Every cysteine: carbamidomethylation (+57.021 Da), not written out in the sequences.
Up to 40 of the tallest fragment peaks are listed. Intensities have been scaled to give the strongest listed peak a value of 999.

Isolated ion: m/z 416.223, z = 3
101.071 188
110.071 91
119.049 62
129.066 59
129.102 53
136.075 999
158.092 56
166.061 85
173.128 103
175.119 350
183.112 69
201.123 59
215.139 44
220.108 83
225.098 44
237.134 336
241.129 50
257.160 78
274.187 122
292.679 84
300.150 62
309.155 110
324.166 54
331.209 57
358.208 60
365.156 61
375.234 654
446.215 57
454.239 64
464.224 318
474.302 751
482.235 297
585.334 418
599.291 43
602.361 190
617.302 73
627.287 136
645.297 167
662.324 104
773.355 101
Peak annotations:
* 175.119 = y1 +R
* 274.187 = y2 +V
* 375.234 = y3 +T
* 474.302 = y4 +V
* 602.361 = y5 +Q
* 237.134 = b2 +VH
* 324.166 = b3 +S
* 482.235 = b5 +GT
* 645.297 = b6 +Y
* 773.355 = b7 +Q
* 158.092 = y1-17
* 257.160 = y2-17
* 358.208 = y3-17
* 585.334 = y5-17
* 292.679 = y5-18(2+)
* 464.224 = b5-18
* 627.287 = b6-18
* 454.239 = a5
* 617.302 = a6
* 173.128 = VT-28 internal
* 183.112 = VT-18 internal
* 201.123 = VT internal
* 225.098 = HS internal
* 101.071 = immonium Q
* 110.071 = immonium H
* 136.075 = immonium Y
Top candidate: VHSGTYQVTVR [99%]
Matched intensity: 86%; Bonds covered: 8 of 10; From protein: Myosin-binding protein C, cardiac-type (MYBPC3, Q14896); Location: 1038-1048; Protein's organism: Homo sapiens

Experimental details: Sample from Homo sapiens. The sample: material: right atrium biopsy; clinical group: mitral valve regurgitation; fraction: 9. The digest was prepared with trypsin. The mass spectrometer used was Q Exactive, with HCD as the fragmentation method.